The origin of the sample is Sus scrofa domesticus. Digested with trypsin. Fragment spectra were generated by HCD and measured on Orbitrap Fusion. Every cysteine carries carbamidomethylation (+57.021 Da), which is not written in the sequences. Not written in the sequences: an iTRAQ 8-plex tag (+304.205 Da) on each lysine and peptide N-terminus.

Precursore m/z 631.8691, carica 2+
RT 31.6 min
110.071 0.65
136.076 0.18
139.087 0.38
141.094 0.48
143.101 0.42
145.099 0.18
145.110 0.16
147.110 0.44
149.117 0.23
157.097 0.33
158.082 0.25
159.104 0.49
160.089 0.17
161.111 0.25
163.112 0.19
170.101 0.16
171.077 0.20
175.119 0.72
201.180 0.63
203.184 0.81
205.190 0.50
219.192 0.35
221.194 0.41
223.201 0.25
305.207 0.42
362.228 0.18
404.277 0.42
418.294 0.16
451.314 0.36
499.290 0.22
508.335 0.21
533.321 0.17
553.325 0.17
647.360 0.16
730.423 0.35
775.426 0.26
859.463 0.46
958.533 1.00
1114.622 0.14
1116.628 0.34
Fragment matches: 175.119 y1, 730.423 y6, 859.463 y7, 404.277 b1, 533.321 b2, 647.360 b3, 775.426 b4
Hits:
- VENQVLTR (confidence 98%)
Formula: C47[13C]7H95N16[15N]O17
Calculated monoisotopic mass: 1261.7297 Da
Precursor error: -4.8 ppm
Backbone bonds with an ion: 5 of 7
Order not fixed by the main ion series: V5-T7